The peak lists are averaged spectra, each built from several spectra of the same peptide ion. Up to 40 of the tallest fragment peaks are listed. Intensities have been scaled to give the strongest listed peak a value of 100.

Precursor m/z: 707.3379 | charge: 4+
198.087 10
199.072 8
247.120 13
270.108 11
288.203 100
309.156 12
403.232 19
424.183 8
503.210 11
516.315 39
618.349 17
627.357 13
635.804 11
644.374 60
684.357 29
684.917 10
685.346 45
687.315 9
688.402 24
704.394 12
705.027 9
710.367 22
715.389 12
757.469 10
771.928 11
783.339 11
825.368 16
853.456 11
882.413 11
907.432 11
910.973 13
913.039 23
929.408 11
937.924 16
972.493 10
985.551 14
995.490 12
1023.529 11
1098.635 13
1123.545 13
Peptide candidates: {"MASENM[Oxidation]TPQDYIGHHLNNLQLDLR": "65%", "M[Oxidation]ASENMTPQDYIGHHLNNLQLDLR": "30%"}
Organism: Escherichia coli
Interpreted peaks for the leading candidate:
198.087 10 ?
199.072 8 ?
247.120 13 ?
270.108 11 ?
288.203 100 y2
309.156 12 ?
403.232 19 y3
424.183 8 ?
503.210 11 ?
516.315 39 y4
618.349 17 y10(2+)
627.357 13 y5-NH3
635.804 11 ?
644.374 60 y5
684.357 29 ?
684.917 10 ?
685.346 45 ?
687.315 9 ?
688.402 24 ?
704.394 12 ?
705.027 9 ?
710.367 22 ?
715.389 12 y12(2+)
757.469 10 y6
771.928 11 y13(2+)
783.339 11 ?
825.368 16 ?
853.456 11 y14(2+)
882.413 11 ?
907.432 11 ?
910.973 13 y15(2+)
913.039 23 ?
929.408 11 ?
937.924 16 ?
972.493 10 ?
985.551 14 y8
995.490 12 ?
1023.529 11 y17(2+)
1098.635 13 y9
1123.545 13 ?

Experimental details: The sample is from Escherichia coli. The spectra were recorded with HCD fragmentation.